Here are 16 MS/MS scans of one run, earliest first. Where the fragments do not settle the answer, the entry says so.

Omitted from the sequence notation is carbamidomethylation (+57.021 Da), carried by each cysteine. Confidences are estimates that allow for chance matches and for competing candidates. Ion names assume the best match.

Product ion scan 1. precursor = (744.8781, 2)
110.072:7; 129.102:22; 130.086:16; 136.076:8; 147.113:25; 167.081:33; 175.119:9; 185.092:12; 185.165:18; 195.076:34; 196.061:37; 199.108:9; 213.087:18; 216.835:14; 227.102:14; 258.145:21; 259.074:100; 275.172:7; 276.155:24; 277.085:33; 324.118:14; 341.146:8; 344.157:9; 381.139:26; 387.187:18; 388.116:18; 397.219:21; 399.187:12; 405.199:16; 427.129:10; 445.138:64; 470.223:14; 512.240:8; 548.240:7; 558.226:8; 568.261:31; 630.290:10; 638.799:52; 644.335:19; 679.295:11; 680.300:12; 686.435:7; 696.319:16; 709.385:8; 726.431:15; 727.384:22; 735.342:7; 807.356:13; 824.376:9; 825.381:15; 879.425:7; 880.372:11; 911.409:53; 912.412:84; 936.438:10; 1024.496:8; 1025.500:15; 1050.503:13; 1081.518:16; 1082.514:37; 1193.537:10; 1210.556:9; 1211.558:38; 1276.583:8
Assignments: {"147.11": "y1 +K", "397.22": "y3 +PH[Oxidation]", "512.24": "y4 +D", "879.43": "y8", "936.44": "y9 +G", "1050.50": "y10 +N", "1276.58": "y12 +PE", "638.80": "y12(2+)", "129.10": "y1-H2O", "130.09": "y1-NH3", "630.29": "y12-NH3(2+)", "185.17": "a2", "110.07": "imm H"}
Best match: VIPENGPAAQDPH[Oxidation]K
Assignment confidence: 0.65
Next best: VIPENGPAAQDP[Oxidation]HK (0.10)
These differ only in where the modification sits.
Measured neutral mass: 1487.742 Da

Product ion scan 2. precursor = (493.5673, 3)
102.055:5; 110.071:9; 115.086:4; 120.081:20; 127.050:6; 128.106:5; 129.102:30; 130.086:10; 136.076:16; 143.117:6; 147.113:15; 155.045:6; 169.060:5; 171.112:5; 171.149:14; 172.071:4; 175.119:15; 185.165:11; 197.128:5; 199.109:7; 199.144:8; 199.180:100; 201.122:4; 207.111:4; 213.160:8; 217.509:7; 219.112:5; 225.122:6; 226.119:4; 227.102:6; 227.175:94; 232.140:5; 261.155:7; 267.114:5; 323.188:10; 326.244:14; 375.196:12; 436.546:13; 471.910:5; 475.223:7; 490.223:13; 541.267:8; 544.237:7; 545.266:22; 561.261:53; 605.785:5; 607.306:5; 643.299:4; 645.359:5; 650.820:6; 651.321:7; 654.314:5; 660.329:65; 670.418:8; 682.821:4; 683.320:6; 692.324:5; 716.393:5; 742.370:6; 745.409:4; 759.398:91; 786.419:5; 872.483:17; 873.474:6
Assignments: {"175.12": "y1 +R", "323.19": "y5(2+)", "541.27": "y9(2+)", "605.79": "y10(2+) +E", "654.31": "y11(2+) +P", "436.55": "y11(3+)", "172.07": "b2 +GN", "155.05": "b2-NH3", "102.06": "imm E", "120.08": "imm F"}
Best match: GNPESSFN[Deamidated]DKNLR
Assignment confidence: 0.45
Measured neutral mass: 1477.680 Da

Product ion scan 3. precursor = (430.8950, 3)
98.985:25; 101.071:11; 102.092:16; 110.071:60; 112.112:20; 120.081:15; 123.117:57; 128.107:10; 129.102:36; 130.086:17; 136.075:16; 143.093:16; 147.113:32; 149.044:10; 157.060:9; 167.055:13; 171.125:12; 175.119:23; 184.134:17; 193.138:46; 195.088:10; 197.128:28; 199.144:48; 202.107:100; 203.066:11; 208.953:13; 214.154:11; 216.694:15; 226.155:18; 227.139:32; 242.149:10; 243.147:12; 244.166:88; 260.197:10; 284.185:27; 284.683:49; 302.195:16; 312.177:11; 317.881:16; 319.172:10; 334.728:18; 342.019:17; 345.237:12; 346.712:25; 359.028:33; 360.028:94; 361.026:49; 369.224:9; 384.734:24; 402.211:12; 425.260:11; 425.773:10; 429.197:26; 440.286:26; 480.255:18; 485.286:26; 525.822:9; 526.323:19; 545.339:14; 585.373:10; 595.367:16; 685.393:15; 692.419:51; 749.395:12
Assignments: {"147.11": "y1 +K", "244.17": "y2 +P", "440.29": "y4 +PV", "749.40": "y7 +DGH", "227.14": "b2 +[Delta:H(2)C(2)]-IS", "429.20": "b4 +SD", "129.10": "y1-H2O", "130.09": "y1-NH3", "226.16": "y2-H2O", "480.26": "y9-H2O(2+)", "112.11": "a1", "199.14": "a2", "110.07": "imm H"}
Best match: [Delta:H(2)C(2)]-ISSDLDGHPVPK
Assignment confidence: 0.80
Measured neutral mass: 1289.663 Da

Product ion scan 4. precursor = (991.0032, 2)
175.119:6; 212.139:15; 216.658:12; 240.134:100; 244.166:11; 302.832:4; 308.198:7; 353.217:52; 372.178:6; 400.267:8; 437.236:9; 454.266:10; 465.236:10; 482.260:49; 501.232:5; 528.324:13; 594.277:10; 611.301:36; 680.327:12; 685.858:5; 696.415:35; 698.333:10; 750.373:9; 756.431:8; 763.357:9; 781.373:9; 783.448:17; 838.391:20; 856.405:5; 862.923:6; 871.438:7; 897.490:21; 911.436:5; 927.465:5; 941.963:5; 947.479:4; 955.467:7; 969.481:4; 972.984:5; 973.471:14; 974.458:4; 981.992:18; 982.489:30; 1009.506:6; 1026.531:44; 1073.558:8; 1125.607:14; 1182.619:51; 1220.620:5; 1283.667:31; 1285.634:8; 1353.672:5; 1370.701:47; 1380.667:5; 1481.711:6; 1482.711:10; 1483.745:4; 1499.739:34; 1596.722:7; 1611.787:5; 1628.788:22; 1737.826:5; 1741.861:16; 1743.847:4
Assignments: {"244.17": "y2 +PK", "400.27": "y3 +R", "528.32": "y5 +GA", "696.42": "y7 +PA", "783.45": "y8 +S", "897.49": "y9 +N", "1026.53": "y10 +E", "1125.61": "y11 +V", "1182.62": "y12 +G", "1283.67": "y13 +T", "1370.70": "y14 +S", "685.86": "y14(2+)", "1499.74": "y15 +E", "750.37": "y15(2+)", "1628.79": "y16 +E", "1741.86": "y17 +L", "871.44": "y17(2+)", "240.13": "b2 +[Delta:H(2)C(2)]-VN", "353.22": "b3 +L", "482.26": "b4 +E", "611.30": "b5 +E", "698.33": "b6 +S", "856.41": "b8 +TG", "955.47": "b9 +V", "1737.83": "b17", "1009.51": "y10-NH3", "1353.67": "y14-NH3", "1482.71": "y15-NH3", "862.92": "y17-NH3(2+)", "465.24": "b4-NH3", "594.28": "b5-NH3", "680.33": "b6-H2O", "781.37": "b7-H2O", "838.39": "b8-H2O", "212.14": "a2", "454.27": "a4", "981.99": "prec-H2O(2+)", "982.49": "prec-NH3(2+)", "372.18": "int(LEE)"}
Best match: [Delta:H(2)C(2)]-VNLEESTGVENSPAGARPK
Assignment confidence: 0.85
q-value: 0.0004
Protein: Sec1 family domain-containing protein 1 (Scfd1, Q8BRF7)
Species: Mus musculus
Measured neutral mass: 1979.992 Da
Order taken from the database: V1-N2, P13-A14, G15-A16, P18-K19

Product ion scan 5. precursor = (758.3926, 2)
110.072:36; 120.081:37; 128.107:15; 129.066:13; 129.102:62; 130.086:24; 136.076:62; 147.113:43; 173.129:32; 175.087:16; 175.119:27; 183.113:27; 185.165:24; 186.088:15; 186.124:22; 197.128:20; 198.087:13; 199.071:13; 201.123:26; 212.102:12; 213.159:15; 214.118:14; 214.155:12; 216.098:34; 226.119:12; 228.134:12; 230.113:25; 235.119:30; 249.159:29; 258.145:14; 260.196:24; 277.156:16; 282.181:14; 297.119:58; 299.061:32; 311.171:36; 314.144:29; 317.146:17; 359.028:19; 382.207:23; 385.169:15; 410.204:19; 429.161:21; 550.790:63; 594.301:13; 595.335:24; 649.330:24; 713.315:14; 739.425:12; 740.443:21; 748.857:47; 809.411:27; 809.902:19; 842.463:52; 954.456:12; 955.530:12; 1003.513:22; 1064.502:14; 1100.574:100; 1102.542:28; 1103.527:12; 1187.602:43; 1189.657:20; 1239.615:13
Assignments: {"147.11": "y1 +K", "260.20": "y2 +L", "1003.51": "y8", "1100.57": "y9 +P", "550.79": "y9(2+)", "1187.60": "y10 +S", "594.30": "y10(2+)", "201.12": "b2 +VT", "129.10": "y1-H2O", "130.09": "y1-NH3", "649.33": "y11-H2O(2+)", "183.11": "b2-H2O", "311.17": "b3-H2O", "173.13": "a2", "317.15": "int(TQS)", "110.07": "imm H", "120.08": "imm F"}
Best match: VTQSPSFH[Oxidation]LDQLK
Assignment confidence: 0.65
Measured neutral mass: 1514.771 Da

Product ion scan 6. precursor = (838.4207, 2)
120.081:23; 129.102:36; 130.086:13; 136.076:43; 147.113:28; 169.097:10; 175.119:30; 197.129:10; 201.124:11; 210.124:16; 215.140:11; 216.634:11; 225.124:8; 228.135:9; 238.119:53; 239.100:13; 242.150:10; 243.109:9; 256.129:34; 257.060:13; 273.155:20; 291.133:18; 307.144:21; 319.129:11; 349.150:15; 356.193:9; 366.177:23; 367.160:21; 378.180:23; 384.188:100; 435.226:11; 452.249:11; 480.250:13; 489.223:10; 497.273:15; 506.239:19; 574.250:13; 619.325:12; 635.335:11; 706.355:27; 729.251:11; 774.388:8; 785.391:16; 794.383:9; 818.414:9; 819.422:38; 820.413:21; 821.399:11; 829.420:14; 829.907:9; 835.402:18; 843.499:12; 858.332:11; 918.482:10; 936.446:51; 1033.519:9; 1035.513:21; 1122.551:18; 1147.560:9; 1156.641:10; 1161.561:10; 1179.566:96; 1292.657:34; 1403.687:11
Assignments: {"147.11": "y1 +K", "307.14": "y2 +C", "378.18": "y3 +A", "506.24": "y4 +Q", "619.33": "y5 +L", "706.36": "y6 +S", "835.40": "y7 +E", "936.45": "y8 +T", "1035.51": "y9 +V", "1122.55": "y10 +S", "1179.57": "y11 +G", "1292.66": "y12 +I", "256.13": "b2 +[Acetyl]-VN", "384.19": "b3 +Q", "497.27": "b4 +I", "129.10": "y1-H2O", "130.09": "y1-NH3", "1161.56": "y11-H2O", "1403.69": "y13-NH3", "238.12": "b2-H2O", "239.10": "b2-NH3", "366.18": "b3-H2O", "367.16": "b3-NH3", "480.25": "b4-NH3", "228.14": "a2", "356.19": "a3", "829.42": "prec-H2O(2+)", "829.91": "prec-NH3(2+)", "201.12": "int(VT)", "242.15": "int(QI)", "243.11": "int(NQ)"}
Best match: [Acetyl]-VNQIGSVTESLQACK
Assignment confidence: 0.45
Next best: [Acetyl]-VNQIGSVTESIQACK (0.10)
I/L variants: identical fragment masses.
Measured neutral mass: 1674.827 Da

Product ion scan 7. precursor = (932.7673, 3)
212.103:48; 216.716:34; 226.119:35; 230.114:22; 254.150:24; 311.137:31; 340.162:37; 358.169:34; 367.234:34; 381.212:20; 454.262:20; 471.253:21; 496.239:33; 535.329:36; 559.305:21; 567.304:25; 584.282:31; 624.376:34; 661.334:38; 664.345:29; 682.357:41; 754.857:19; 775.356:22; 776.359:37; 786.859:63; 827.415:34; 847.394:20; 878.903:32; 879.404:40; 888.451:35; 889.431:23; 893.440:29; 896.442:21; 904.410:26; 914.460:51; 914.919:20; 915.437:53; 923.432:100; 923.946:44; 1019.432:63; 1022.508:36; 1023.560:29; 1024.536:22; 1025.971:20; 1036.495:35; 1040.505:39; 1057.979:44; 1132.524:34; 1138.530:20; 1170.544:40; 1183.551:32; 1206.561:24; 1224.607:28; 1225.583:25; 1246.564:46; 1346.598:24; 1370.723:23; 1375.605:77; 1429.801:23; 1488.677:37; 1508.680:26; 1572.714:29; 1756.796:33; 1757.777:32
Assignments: {"661.33": "y5", "776.36": "y6 +D", "923.43": "y7 +F", "1183.55": "y9 +M[Oxidation]I", "1346.60": "y10 +Y", "1572.71": "y12 +PE", "786.86": "y12(2+)", "1756.80": "y14 +PS", "878.90": "y14(2+)", "1057.98": "y17(2+) +PNF", "1170.54": "y19(2+) +PQ", "682.36": "b6", "893.44": "b8 +PN", "1040.51": "b9 +F", "1224.61": "b11 +PS", "754.86": "y12-CH4SO(2+)", "1225.58": "y20-H2O(2+)", "311.14": "b3-H2O", "664.35": "b6-H2O", "1022.51": "b9-H2O", "340.16": "int(QPN)", "584.28": "int(PQPNF)", "879.40": "y14(2+) isotope"}
Best match: [Acetyl]-ASQKPQPNFPSPEYM[Oxidation]IFDHEFTK
Assignment confidence: 0.70
Measured neutral mass: 2795.280 Da

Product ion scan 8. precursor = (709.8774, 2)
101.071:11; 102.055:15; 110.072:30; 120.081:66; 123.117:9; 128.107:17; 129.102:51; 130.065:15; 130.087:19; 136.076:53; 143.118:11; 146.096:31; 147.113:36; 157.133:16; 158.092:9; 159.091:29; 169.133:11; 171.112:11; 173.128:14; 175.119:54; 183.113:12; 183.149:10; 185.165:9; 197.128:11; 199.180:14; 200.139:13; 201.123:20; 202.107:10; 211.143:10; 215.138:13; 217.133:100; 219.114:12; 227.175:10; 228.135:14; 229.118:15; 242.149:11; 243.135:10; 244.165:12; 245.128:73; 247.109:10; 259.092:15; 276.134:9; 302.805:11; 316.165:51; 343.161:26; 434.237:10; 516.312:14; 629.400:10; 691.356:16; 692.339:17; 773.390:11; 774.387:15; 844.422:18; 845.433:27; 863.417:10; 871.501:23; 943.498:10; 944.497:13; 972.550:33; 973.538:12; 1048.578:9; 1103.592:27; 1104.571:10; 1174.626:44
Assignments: {"175.12": "y1 +R", "516.31": "y4 +LVE", "629.40": "y5 +I", "871.50": "y7 +NQ", "972.55": "y8 +T", "1103.59": "y9 +M", "1174.63": "y10 +A", "245.13": "b2 +[Delta:H(2)C(2)]-AF", "316.17": "b3 +A", "158.09": "y1-NH3", "217.13": "a2", "101.07": "imm Q", "102.06": "imm E", "120.08": "imm F"}
Best match: [Delta:H(2)C(2)]-AFAMTNQILVER
Assignment confidence: 0.80
Measured neutral mass: 1417.740 Da

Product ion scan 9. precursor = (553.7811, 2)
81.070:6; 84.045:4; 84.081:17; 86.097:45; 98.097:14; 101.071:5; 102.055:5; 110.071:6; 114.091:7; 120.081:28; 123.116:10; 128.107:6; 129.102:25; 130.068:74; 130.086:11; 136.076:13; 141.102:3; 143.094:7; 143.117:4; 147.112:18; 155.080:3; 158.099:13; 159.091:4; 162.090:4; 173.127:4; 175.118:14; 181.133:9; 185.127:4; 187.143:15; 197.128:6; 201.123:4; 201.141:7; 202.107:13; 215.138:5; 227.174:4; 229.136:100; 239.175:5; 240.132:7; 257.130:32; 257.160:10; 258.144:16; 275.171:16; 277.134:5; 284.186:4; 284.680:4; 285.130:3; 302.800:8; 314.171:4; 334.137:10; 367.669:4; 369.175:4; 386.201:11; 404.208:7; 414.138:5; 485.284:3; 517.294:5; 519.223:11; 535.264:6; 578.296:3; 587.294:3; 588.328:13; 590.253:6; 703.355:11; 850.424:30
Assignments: {"147.11": "y1 +K", "275.17": "y2 +Q", "517.29": "y4 +LE", "588.33": "y5 +A", "850.42": "y7 +FD", "257.13": "b2 +[Delta:H(2)C(2)]-VM", "404.21": "b3 +F", "519.22": "b4 +D", "590.25": "b5 +A", "703.36": "b6 +L", "129.10": "y1-H2O", "130.09": "y1-NH3", "257.16": "y2-H2O", "258.14": "y2-NH3", "386.20": "y3-H2O", "98.10": "a1", "229.14": "a2", "185.13": "int(AL)", "314.17": "int(ALE)", "334.14": "int(FDA)", "84.05": "imm E-H2O", "84.08": "imm K-NH3", "86.10": "imm L/I", "101.07": "imm Q", "102.06": "imm E", "120.08": "imm F"}
Best match: [Delta:H(2)C(2)]-VMFDALEQK
Assignment confidence: 0.90
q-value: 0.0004
Protein: Ubiquitin carboxyl-terminal hydrolase 47 (Usp47, Q8BY87)
Species: Mus musculus
Measured neutral mass: 1105.548 Da
Order taken from the database: V1-M2

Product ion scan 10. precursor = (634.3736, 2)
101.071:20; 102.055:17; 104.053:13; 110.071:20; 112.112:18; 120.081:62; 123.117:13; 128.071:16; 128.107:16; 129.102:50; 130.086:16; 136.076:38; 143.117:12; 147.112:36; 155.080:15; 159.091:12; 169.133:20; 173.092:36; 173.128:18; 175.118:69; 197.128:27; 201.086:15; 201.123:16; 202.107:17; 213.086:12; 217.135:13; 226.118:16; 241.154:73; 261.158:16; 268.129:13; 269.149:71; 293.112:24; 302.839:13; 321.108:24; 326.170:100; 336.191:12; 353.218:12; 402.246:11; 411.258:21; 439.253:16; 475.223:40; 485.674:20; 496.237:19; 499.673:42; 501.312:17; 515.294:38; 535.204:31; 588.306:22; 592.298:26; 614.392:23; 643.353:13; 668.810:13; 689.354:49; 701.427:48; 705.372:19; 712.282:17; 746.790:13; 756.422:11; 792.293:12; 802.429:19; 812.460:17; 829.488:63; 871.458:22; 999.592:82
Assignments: {"175.12": "y1 +R", "402.25": "y3 +NL", "501.31": "y4 +V", "614.39": "y5 +L", "701.43": "y6 +S", "829.49": "y7 +Q", "999.59": "y9 +GL", "269.15": "b2 +[Delta:H(2)C(2)]-IE", "326.17": "b3 +G", "439.25": "b4 +L", "812.46": "y7-NH3", "112.11": "a1", "241.15": "a2", "411.26": "a4", "101.07": "imm Q", "102.06": "imm E"}
Best match: [Delta:H(2)C(2)]-IEGLQSLVNLR
Assignment confidence: 0.85
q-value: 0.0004
Protein: Protein phosphatase 1 regulatory subunit 7 (Ppp1r7, Q3UM45)
Species: Mus musculus
Measured neutral mass: 1266.733 Da
Order taken from the database: I1-E2, N9-L10

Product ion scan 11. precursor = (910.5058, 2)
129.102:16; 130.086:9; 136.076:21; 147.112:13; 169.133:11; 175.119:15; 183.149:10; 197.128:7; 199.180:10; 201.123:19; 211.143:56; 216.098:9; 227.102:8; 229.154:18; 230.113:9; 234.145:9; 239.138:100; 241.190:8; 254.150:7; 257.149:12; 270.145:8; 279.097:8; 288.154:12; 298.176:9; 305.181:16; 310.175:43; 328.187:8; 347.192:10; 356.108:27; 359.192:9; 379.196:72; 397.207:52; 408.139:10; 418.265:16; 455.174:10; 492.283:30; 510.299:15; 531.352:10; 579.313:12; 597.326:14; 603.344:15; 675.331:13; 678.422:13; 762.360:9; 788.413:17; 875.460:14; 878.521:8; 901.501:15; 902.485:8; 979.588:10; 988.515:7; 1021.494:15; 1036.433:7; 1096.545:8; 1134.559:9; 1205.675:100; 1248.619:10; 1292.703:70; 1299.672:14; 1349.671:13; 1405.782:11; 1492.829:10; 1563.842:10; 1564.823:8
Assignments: {"147.11": "y1 +K", "234.15": "y2 +S", "305.18": "y3 +A", "418.27": "y4 +I", "531.35": "y5 +I", "678.42": "y6 +F", "878.52": "y8 +SL", "979.59": "y9 +T", "1205.68": "y11 +PE", "603.34": "y11(2+)", "1292.70": "y12 +S", "1405.78": "y13 +L", "1492.83": "y14 +S", "1563.84": "y15 +A", "257.15": "b2 +[Acetyl]-TL", "328.19": "b3 +A", "129.10": "y1-H2O", "130.09": "y1-NH3", "288.15": "y3-NH3", "239.14": "b2-H2O", "310.18": "b3-H2O", "397.21": "b4-H2O", "510.30": "b5-H2O", "597.33": "b6-H2O", "229.15": "a2", "901.50": "prec-H2O(2+)", "201.12": "int(SL)", "227.10": "int(PE)", "298.18": "int(LSP)", "359.19": "int(ASLS)", "675.33": "int(PETSLF)"}
Best match: [Acetyl]-TLASLSPETSLFIIASK
Assignment confidence: 0.75
Measured neutral mass: 1818.997 Da

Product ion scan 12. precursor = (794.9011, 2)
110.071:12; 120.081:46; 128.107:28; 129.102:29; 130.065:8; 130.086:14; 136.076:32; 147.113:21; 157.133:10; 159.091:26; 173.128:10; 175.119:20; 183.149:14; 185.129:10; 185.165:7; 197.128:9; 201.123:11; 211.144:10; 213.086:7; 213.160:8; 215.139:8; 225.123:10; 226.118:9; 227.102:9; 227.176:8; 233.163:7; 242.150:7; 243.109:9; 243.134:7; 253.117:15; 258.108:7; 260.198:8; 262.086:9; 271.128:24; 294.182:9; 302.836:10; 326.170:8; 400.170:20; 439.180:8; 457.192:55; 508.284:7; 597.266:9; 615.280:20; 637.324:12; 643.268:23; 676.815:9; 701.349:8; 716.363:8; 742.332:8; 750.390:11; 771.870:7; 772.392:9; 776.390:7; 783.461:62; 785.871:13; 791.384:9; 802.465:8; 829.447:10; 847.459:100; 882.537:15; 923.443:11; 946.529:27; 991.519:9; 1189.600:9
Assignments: {"147.11": "y1 +K", "260.20": "y2 +I", "508.28": "y4 +TM[Oxidation]", "637.32": "y5 +E", "847.46": "y7 +PL", "946.53": "y8 +V", "271.13": "b2 +[Acetyl]-LD", "400.17": "b3 +E", "457.19": "b4 +G", "643.27": "b5 +W", "742.33": "b6 +V", "129.10": "y1-H2O", "130.09": "y1-NH3", "783.46": "y7-CH4SO", "829.45": "y7-H2O", "253.12": "b2-H2O", "439.18": "b4-H2O", "128.11": "a1", "243.13": "a2", "615.28": "a5", "183.15": "int(PL-CO)", "197.13": "int(VP)", "211.14": "int(PL)", "701.35": "int(PLETM[Oxidation]I)", "159.09": "imm W"}
Best match: [Acetyl]-LDEGWVPLETM[Oxidation]IK
Assignment confidence: 0.90
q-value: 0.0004
Protein: Lupus La protein homolog (Ssb, P32067)
Species: Mus musculus
Measured neutral mass: 1587.788 Da
Order taken from the database: L1-D2, P7-L8, T10-M11

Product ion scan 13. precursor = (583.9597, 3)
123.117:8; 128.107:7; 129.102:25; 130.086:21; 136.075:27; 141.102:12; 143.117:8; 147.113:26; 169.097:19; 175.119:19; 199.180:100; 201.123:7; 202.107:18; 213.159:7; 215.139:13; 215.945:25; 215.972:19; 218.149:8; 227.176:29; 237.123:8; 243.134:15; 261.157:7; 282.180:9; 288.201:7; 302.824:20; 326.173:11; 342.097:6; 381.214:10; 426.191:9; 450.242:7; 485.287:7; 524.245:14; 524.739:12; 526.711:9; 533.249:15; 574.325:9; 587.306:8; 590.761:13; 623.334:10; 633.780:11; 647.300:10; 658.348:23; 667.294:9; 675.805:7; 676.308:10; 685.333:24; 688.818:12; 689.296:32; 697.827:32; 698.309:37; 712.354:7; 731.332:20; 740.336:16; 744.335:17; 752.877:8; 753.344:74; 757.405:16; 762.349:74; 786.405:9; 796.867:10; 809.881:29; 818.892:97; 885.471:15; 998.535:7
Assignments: {"147.11": "y1 +K", "218.15": "y2 +A", "381.21": "y3 +Y", "623.33": "y5 +LE", "786.41": "y6 +Y", "450.24": "y7(2+) +L", "590.76": "y9(2+) +D[Cation:Ca]Q", "647.30": "y10(2+) +I", "697.83": "y11(2+) +T", "762.35": "y12(2+) +E", "818.89": "y13(2+) +L", "227.18": "b2 +LL", "129.10": "y1-H2O", "130.09": "y1-NH3", "201.12": "y2-NH3", "688.82": "y11-H2O(2+)", "753.34": "y12-H2O(2+)", "809.88": "y13-H2O(2+)", "199.18": "a2", "215.14": "int(TI)", "243.13": "int(LE)", "136.08": "imm Y"}
Best match: LLETIDQLYLEYAK + a calcium ion in place of two protons (+37.947 Da) (site open)
Assignment confidence: 0.90
Protein: Alpha-actinin-1 (Actn1, Q7TPR4)
Species: Mus musculus
Measured neutral mass: 1748.857 Da

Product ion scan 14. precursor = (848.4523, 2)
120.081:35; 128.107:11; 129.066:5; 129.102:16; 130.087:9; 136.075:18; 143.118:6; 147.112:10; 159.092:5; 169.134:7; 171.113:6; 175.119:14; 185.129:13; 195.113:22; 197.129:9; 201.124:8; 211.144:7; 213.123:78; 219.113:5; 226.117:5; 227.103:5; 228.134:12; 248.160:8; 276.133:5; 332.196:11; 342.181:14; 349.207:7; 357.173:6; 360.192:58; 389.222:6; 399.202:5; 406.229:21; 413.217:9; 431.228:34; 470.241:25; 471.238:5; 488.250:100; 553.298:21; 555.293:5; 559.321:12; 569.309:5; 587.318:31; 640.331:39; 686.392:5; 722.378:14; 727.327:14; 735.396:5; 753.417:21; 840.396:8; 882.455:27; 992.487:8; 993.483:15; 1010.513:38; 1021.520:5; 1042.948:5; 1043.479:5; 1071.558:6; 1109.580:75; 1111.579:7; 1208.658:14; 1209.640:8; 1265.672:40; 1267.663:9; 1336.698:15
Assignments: {"147.11": "y1 +K", "248.16": "y2 +T", "349.21": "y3 +T", "406.23": "y4 +G", "553.30": "y5 +F", "640.33": "y6 +S", "753.42": "y7 +I", "882.46": "y8 +E", "1010.51": "y9 +Q", "1109.58": "y10 +V", "555.29": "y10(2+)", "1208.66": "y11 +V", "1265.67": "y12 +G", "1336.70": "y13 +A", "213.12": "b2 +[Acetyl]-LG", "360.19": "b3 +F", "431.23": "b4 +A", "488.25": "b5 +G", "587.32": "b6 +V", "686.39": "b7 +V", "129.10": "y1-H2O", "130.09": "y1-NH3", "735.40": "y7-H2O", "993.48": "y9-NH3", "195.11": "b2-H2O", "342.18": "b3-H2O", "413.22": "b4-H2O", "470.24": "b5-H2O", "569.31": "b6-H2O", "128.11": "a1", "185.13": "a2", "332.20": "a3", "559.32": "a6", "129.07": "int(AG)", "201.12": "int(IS)", "219.11": "int(FA)", "228.13": "int(VQ)", "276.13": "int(GFA)", "120.08": "imm F"}
Best match: [Acetyl]-LGFAGVVQEISFGTTK
Assignment confidence: 0.35
Measured neutral mass: 1694.890 Da

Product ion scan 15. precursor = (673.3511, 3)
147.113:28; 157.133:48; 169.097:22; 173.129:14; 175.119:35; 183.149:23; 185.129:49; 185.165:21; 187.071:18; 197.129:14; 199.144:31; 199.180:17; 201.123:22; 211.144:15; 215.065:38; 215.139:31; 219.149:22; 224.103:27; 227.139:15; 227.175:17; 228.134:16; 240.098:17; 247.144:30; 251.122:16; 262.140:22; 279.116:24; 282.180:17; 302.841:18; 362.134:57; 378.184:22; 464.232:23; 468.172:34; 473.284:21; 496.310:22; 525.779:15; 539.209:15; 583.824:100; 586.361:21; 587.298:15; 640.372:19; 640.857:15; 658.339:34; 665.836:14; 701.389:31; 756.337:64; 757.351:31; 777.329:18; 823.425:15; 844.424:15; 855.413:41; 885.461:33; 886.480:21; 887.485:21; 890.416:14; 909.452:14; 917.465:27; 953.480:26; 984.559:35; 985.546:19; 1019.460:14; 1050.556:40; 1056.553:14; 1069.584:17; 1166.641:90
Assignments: nothing assigned
Best match: none found
Measured neutral mass: 2017.031 Da

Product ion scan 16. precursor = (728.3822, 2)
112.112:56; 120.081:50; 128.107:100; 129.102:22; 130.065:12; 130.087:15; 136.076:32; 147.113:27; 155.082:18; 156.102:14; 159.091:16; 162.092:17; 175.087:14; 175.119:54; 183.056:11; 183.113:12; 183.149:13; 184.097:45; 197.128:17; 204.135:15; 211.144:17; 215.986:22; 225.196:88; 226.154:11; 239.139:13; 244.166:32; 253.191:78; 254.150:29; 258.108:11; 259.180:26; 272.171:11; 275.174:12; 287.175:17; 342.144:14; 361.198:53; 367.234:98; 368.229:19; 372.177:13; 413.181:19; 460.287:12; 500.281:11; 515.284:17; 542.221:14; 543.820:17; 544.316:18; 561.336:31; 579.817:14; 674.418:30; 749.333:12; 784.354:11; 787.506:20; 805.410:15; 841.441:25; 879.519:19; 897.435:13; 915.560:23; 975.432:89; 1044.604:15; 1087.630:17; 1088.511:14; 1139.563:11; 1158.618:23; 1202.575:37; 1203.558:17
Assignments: {"147.11": "y1 +K", "204.14": "y2 +G", "156.10": "b1 +[Acetyl]-L", "372.18": "b3 +TD", "129.10": "y1-H2O", "130.09": "y1-NH3", "239.14": "b2-H2O", "128.11": "a1", "120.08": "imm F"}
Best match: [Acetyl]-LTDFNFLM[Oxidation]VLGK
Assignment confidence: 0.40
Measured neutral mass: 1454.750 Da

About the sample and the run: Organism of origin: Mus musculus. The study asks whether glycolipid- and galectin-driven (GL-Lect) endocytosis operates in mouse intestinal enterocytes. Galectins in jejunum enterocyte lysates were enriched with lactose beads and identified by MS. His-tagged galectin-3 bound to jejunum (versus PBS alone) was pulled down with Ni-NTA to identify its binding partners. The sample: strain: C57BL/6; material: jejunum enterocytes. Protein digestion was performed with trypsin. The data were collected using HCD fragmentation.